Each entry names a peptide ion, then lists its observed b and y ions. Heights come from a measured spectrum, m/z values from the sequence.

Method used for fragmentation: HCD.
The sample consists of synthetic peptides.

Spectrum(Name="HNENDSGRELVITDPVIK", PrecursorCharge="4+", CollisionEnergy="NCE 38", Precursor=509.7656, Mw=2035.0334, ions=[(147.113, 38, "y1"), (228.663, 4, "y4²⁺"), (252.109, 37, "b2"), (260.197, 50, "y2"), (359.265, 8, "y3"), (428.262, 3, "y11³⁺"), (455.692, 14, "b8²⁺"), (456.318, 100, "y4"), (495.195, 6, "b4"), (520.213, 84, "b9²⁺"), (571.345, 14, "y5"), (576.755, 85, "b10²⁺"), (610.222, 13, "b5"), (626.289, 35, "b11²⁺"), (672.393, 45, "y6"), (733.355, 3, "b13²⁺"), (785.477, 19, "y7"), (1152.503, 4, "b10")])

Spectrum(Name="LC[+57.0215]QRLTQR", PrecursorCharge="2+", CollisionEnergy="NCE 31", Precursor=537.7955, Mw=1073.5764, ions=[(175.119, 100, "y1"), (274.122, 37, "b2"), (401.238, 11, "y6²⁺"), (404.225, 22, "y3"), (481.253, 10, "y7²⁺"), (517.309, 30, "y4"), (772.413, 13, "b6"), (900.472, 52, "b7")])

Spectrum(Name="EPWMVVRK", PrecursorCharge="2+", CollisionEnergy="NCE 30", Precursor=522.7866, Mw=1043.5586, ions=[(147.113, 13, "y1"), (227.103, 3, "b2"), (303.214, 30, "y2"), (316.699, 2, "y5²⁺"), (402.282, 67, "y3"), (409.739, 41, "y6²⁺"), (413.182, 3, "b3"), (458.265, 39, "y7²⁺"), (501.351, 100, "y4"), (632.391, 99, "y5"), (818.471, 78, "y6"), (898.460, 10, "b7")])

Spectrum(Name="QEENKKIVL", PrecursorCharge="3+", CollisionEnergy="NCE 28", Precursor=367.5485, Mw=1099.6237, ions=[(132.102, 100, "y1"), (231.170, 25, "y2"), (258.108, 3, "b2"), (300.726, 1, "y5²⁺"), (357.747, 13, "y6²⁺"), (387.151, 2, "b3"), (422.269, 6, "y7²⁺"), (435.738, 2, "b7²⁺"), (472.349, 10, "y4"), (485.272, 6, "b8²⁺"), (486.790, 9, "y8²⁺"), (501.194, 2, "b4"), (600.444, 4, "y5"), (629.289, 7, "b5"), (714.487, 2, "y6"), (757.384, 2, "b6")])

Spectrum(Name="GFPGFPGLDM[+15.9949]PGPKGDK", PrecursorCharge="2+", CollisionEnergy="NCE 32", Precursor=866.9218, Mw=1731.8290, ions=[(147.113, 4, "y1"), (205.097, 4, "b2"), (262.140, 1, "y2"), (302.150, 51, "b3"), (319.161, 14, "y3"), (359.171, 23, "b4"), (506.240, 29, "b5"), (544.309, 8, "y5"), (601.330, 5, "y6"), (614.306, 66, "y12²⁺"), (660.314, 3, "b7"), (687.840, 14, "y13²⁺"), (698.383, 34, "y7"), (716.350, 1, "y14²⁺"), (764.877, 100, "y15²⁺"), (845.419, 21, "y8"), (960.445, 9, "y9"), (1073.530, 4, "y10"), (1130.551, 11, "y11"), (1227.604, 83, "y12"), (1374.672, 2, "y13"), (1431.694, 3, "y14"), (1528.746, 1, "y15")])

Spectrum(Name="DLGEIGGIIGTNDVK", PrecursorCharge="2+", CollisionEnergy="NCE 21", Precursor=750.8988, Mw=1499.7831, ions=[(147.113, 7, "y1"), (229.118, 15, "b2"), (246.181, 5, "y2"), (286.140, 10, "b3"), (361.208, 3, "y3"), (415.182, 65, "b4"), (475.251, 5, "y4"), (528.266, 40, "b5"), (543.811, 5, "y11²⁺"), (576.299, 7, "y5"), (585.288, 14, "b6"), (608.333, 3, "y12²⁺"), (633.320, 52, "y6"), (636.843, 20, "y13²⁺"), (642.309, 9, "b7"), (693.385, 2, "y14²⁺"), (746.404, 49, "y7"), (755.393, 29, "b8"), (859.488, 8, "y8"), (868.477, 21, "b9"), (916.510, 24, "y9"), (925.499, 3, "b10"), (973.531, 100, "y10"), (1026.547, 2, "b11"), (1086.615, 37, "y11"), (1140.589, 1, "b12"), (1215.658, 3, "y12"), (1255.616, 2, "b13"), (1272.679, 7, "y13"), (1354.685, 3, "b14")])

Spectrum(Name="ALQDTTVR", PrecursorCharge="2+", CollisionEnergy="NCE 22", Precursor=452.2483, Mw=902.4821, ions=[(175.119, 8, "y1"), (185.128, 60, "b2"), (238.645, 1, "y4²⁺"), (274.187, 6, "y2"), (296.158, 1, "y5²⁺"), (313.187, 14, "b3"), (360.188, 76, "y6²⁺"), (375.235, 9, "y3"), (416.730, 22, "y7²⁺"), (428.214, 3, "b4"), (476.283, 15, "y4"), (529.262, 2, "b5"), (591.310, 59, "y5"), (630.309, 1, "b6"), (719.368, 100, "y6"), (729.378, 1, "b7"), (832.452, 1, "y7")])

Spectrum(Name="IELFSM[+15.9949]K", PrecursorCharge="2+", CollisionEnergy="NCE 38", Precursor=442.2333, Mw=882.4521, ions=[(147.113, 29, "y1"), (243.134, 100, "b2"), (264.628, 2, "y4²⁺"), (294.148, 44, "y2"), (356.218, 2, "b3"), (381.180, 77, "y3"), (528.249, 34, "y4"), (641.333, 19, "y5"), (770.375, 8, "y6")])